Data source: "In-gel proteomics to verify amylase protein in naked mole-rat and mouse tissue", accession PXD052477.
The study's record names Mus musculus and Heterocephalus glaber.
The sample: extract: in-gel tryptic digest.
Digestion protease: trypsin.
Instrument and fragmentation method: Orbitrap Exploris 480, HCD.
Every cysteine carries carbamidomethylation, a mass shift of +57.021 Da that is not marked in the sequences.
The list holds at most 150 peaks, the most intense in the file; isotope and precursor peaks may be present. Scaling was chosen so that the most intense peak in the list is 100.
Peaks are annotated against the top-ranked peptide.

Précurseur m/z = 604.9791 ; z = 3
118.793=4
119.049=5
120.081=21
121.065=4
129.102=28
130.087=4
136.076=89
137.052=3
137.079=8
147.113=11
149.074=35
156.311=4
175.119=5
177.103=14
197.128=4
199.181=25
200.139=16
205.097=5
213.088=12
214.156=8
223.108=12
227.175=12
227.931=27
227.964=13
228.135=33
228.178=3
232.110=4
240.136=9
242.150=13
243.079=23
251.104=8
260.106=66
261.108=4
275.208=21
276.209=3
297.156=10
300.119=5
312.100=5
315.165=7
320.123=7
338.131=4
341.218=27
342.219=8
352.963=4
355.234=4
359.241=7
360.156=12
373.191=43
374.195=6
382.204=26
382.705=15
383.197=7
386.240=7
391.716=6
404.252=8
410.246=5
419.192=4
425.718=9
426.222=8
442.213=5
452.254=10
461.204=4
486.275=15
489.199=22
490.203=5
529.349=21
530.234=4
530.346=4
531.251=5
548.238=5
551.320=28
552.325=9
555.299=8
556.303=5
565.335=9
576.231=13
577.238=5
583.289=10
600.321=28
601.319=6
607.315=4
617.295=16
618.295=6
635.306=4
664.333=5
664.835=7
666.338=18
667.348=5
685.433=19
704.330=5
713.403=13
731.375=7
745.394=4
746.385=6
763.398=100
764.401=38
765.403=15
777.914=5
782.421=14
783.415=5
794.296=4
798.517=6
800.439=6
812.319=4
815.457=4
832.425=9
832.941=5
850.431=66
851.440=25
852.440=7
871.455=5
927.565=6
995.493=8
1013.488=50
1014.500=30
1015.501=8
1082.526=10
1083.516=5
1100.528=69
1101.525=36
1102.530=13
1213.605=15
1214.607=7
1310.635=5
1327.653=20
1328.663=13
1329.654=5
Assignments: 147.11 -> y1+, 275.21 -> y2+, 404.25 -> y3+, 551.32 -> y4+, 763.40 -> y6+, 382.20 -> y6++, 850.43 -> y7+, 425.72 -> y7++, 1013.49 -> y8+, 1100.53 -> y9+, 1213.61 -> y10+, 607.32 -> y10++, 1327.65 -> y11+, 664.33 -> y11++, 260.11 -> b2+, 373.19 -> b3+, 486.28 -> b4+, 600.32 -> b5+, 713.40 -> b6+, 800.44 -> b7+, 129.10 -> y1-H2O+, 130.09 -> y1-NH3+, 386.24 -> y3-H2O+, 745.39 -> y6-H2O+, 832.43 -> y7-H2O+, 995.49 -> y8-H2O+, 1082.53 -> y9-H2O+, 1310.64 -> y11-NH3+, 832.94 -> y14-NH3++, 243.08 -> b2-NH3+, 583.29 -> b5-NH3+, 782.42 -> b7-H2O+, 783.42 -> b7-NH3+, 232.11 -> a2+, 199.18 -> internal LI-CO, 200.14 -> internal IN-CO, 213.09 -> internal PD, 214.16 -> internal QL-CO, 223.11 -> internal SY-CO, 227.18 -> internal LI, 228.14 -> internal IN, 242.15 -> internal QL, 251.10 -> internal SY, 297.16 -> internal NLS-H2O, 300.12 -> internal SPD, 315.17 -> internal NLS, 341.22 -> internal LIN, 355.23 -> internal QLI, 360.16 -> internal PDF, 489.20 -> internal PDFE, 617.30 -> internal PDFEK, 120.08 -> F immonium, 136.08 -> Y immonium, 137.08 -> Y immonium isotope, 261.11 -> b2+ isotope, 276.21 -> y2+ isotope, 342.22 -> internal LIN isotope, 374.20 -> b3+ isotope, 382.71 -> y6++ isotope, 426.22 -> y7++ isotope, 490.20 -> internal PDFE isotope, 552.33 -> y4+ isotope, 601.32 -> b5+ isotope, 618.30 -> internal PDFEK isotope, 664.84 -> y11++ isotope, 764.40 -> y6+ isotope, 765.40 -> y6+ 2nd isotope, 851.44 -> y7+ isotope, 852.44 -> y7+ 2nd isotope, 1014.50 -> y8+ isotope, 1015.50 -> y8+ 2nd isotope, 1101.53 -> y9+ isotope, 1102.53 -> y9+ 2nd isotope, 1214.61 -> y10+ isotope, 1328.66 -> y11+ isotope
Ranked matches:
* MQLINLSYSPDFEKK [0.99]
Chemical formula: C82H129N19O25S
Precursor error: +1.5 ppm
Bond coverage: 12 of 14
Protein match: Glutathione S-transferase (LOC101705794, A0AAX6PK27)
Taxon: Heterocephalus glaber
Precursor neutral mass: 1811.915 Da